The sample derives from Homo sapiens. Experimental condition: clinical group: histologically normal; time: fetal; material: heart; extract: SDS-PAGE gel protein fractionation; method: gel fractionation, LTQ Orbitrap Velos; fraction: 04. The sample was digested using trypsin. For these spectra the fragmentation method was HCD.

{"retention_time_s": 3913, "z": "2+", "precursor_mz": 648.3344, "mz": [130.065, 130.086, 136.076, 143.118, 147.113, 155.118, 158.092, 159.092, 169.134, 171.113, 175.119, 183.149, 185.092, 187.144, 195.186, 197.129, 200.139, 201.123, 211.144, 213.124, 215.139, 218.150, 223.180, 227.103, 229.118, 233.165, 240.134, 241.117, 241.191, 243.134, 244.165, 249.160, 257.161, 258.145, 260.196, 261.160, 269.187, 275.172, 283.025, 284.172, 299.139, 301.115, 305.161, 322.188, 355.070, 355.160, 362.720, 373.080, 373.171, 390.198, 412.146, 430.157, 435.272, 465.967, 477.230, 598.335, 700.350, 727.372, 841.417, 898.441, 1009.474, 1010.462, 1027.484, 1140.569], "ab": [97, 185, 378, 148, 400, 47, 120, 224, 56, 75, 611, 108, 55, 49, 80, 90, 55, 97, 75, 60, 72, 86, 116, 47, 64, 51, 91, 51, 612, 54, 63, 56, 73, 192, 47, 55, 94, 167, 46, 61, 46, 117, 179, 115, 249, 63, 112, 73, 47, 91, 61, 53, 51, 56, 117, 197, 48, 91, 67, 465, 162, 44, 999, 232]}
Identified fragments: y1 +R 175.12 | y2 +F 322.19 | y3 +I 435.27 | y4 +Y 598.34 | y5 +E 727.37 | y6 +N 841.42 | y7 +G 898.44 | y8 +E 1027.48 | y9 +I 1140.57 | b2 +[Acetyl]-LI 269.19 | y1-NH3 158.09 | y2-NH3 305.16 | y8-H2O 1009.47 | y8-NH3 1010.46 | a2 241.19 | int IE-CO 215.14 | int IF-CO 233.17 | int IE 243.13 | int IF 261.16 | int EGN 301.12 | int EGNE 430.16 | immonium Y 136.08
Plausible peptides:
* [Acetyl]-LIEGNEYIFR [99%]
Molecular formula: C60H90N14O18; Calculated monoisotopic mass: 1294.6558 Da; Mass error: -1.2 ppm; Intensity explained: 54%; Protein: Titin (TTN, Q8WZ42); Residues: 19287-19296; Observed mass: 1294.654 Da